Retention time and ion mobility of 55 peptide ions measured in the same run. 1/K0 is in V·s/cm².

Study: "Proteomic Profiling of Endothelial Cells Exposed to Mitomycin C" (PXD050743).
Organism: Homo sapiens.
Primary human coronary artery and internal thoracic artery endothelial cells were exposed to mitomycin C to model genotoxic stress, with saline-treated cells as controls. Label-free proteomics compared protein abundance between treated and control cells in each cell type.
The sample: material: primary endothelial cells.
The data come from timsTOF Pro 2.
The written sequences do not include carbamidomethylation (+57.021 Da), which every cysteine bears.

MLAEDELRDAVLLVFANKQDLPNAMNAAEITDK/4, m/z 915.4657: 61.6 min, 1/K0 1.095
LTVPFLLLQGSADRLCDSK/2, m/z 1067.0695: 57.4 min, 1/K0 1.274
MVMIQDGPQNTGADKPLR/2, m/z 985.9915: 22.6 min, 1/K0 1.138
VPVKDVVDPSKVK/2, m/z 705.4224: 15.5 min, 1/K0 1.000
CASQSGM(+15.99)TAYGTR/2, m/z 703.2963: 6.9 min, 1/K0 0.954
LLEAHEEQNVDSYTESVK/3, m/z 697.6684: 21.2 min, 1/K0 0.936
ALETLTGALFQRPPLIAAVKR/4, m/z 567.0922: 53.6 min, 1/K0 0.869
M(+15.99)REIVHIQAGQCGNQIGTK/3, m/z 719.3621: 15.4 min, 1/K0 0.913
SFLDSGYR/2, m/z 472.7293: 21.3 min, 1/K0 0.796
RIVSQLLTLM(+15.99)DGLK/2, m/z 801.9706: 41.2 min, 1/K0 1.073
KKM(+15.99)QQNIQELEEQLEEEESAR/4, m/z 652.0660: 32.1 min, 1/K0 0.880
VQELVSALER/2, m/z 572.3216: 43.6 min, 1/K0 0.872
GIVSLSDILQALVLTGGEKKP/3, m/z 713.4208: 63.1 min, 1/K0 0.961
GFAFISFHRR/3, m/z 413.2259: 29.4 min, 1/K0 0.710
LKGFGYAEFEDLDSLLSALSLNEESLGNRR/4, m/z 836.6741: 62.3 min, 1/K0 1.035
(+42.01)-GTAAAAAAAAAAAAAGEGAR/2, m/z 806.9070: 46.9 min, 1/K0 1.166
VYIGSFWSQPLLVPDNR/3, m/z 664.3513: 59.1 min, 1/K0 0.868
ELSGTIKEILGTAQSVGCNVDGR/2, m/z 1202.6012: 53.9 min, 1/K0 1.316
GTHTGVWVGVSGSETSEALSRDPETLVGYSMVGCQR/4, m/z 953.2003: 47.9 min, 1/K0 1.146
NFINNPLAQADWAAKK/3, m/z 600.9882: 40.3 min, 1/K0 0.865
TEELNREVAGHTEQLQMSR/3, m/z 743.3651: 18.5 min, 1/K0 0.889
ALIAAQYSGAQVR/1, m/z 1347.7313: 23.1 min, 1/K0 1.549
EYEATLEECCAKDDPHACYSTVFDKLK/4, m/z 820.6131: 33.6 min, 1/K0 1.020
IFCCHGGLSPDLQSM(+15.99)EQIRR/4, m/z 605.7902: 24.0 min, 1/K0 0.905
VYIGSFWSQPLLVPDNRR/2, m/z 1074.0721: 54.9 min, 1/K0 1.231
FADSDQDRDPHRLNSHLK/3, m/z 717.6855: 9.4 min, 1/K0 0.889
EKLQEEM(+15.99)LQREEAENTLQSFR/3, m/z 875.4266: 26.9 min, 1/K0 0.958
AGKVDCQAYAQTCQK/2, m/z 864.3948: 7.8 min, 1/K0 1.058
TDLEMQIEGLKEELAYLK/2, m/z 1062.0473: 59.1 min, 1/K0 1.270
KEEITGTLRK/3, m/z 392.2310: 8.0 min, 1/K0 0.710
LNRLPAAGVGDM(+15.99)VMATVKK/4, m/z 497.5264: 28.9 min, 1/K0 0.778
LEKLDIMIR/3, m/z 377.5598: 31.9 min, 1/K0 0.736
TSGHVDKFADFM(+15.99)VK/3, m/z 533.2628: 20.1 min, 1/K0 0.822
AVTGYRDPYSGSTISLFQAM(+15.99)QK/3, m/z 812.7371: 37.7 min, 1/K0 1.066
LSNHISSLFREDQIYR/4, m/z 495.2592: 32.4 min, 1/K0 0.802
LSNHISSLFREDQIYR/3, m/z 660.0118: 32.4 min, 1/K0 0.879
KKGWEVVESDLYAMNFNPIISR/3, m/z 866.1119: 54.2 min, 1/K0 0.946
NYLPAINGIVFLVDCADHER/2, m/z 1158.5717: 61.4 min, 1/K0 1.361
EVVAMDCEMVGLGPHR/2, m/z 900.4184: 33.0 min, 1/K0 1.100
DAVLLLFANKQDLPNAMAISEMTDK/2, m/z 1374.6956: 60.0 min, 1/K0 1.409
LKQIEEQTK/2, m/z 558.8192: 7.1 min, 1/K0 0.892
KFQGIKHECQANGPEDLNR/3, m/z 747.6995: 10.3 min, 1/K0 0.896
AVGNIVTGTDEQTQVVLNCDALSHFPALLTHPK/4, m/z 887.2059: 55.8 min, 1/K0 1.056
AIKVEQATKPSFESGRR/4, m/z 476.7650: 11.7 min, 1/K0 0.799
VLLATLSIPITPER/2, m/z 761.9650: 55.7 min, 1/K0 1.029
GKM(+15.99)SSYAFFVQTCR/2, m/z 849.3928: 27.1 min, 1/K0 1.058
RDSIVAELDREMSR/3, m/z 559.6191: 32.8 min, 1/K0 0.853
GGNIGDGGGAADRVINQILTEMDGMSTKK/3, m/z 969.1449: 59.8 min, 1/K0 1.162
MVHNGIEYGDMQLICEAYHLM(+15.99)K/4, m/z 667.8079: 45.9 min, 1/K0 0.916
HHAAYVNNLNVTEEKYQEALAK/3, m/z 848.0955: 24.4 min, 1/K0 1.000
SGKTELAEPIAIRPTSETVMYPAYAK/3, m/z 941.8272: 38.1 min, 1/K0 1.023
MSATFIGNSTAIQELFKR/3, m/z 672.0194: 53.9 min, 1/K0 0.915
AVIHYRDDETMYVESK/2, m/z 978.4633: 17.7 min, 1/K0 1.148
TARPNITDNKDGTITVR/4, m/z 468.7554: 14.0 min, 1/K0 0.837
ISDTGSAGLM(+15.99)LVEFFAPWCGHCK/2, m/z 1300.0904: 61.6 min, 1/K0 1.453